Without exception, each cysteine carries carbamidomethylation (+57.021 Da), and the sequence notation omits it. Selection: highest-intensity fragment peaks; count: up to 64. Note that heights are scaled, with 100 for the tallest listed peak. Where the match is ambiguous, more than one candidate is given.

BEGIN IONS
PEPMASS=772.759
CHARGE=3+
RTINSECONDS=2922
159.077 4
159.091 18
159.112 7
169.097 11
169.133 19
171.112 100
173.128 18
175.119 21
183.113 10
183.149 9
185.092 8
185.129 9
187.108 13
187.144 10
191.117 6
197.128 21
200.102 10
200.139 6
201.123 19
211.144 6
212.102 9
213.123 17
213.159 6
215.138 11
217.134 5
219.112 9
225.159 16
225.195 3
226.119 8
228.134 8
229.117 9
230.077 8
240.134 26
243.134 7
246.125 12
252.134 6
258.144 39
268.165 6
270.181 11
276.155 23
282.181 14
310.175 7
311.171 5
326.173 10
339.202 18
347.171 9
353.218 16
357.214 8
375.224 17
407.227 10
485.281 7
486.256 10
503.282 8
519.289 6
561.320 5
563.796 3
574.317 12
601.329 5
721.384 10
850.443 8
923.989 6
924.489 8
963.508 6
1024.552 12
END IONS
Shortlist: {"VAVSIFGRPTPVELEFAQVEK": "99%"}
Monoisotopic mass: 2315.2525 Da | Share of listed intensity explained: 37% | Backbone bonds with an ion: 10 of 20 | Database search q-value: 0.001 | Protein: Transcription termination/antitermination protein NusG (nusG, A0A3G8M896) | Position in protein: 155-175 | Neutral mass: 2315.255 Da
Marked peaks:
ion	m/z
y(2)	276.155
y(3)	375.224
y(4)	503.282
y(5)	574.317
y(6)	721.384
y(8)	963.508
y(16)(2+)	923.989
b(2)	171.112
b(3)	270.181
b(4)	357.214
y(2)-H2O	258.144
y(4)-NH3	486.256
b(4)-H2O	339.202
internal PVE	326.173
internal FAQ	347.171
y(16)(2+) M+1	924.489

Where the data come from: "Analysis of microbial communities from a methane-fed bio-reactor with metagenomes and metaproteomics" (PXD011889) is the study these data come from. Conditions of this sample: organism: bioreactor microbial community (Methylocystis, Pseudoxanthomonas, Meiothermus); treatment: methane with selenate as electron acceptor. Peptides were produced with trypsin as the protease. Fragmentation: HCD; instrument: Q Exactive Plus.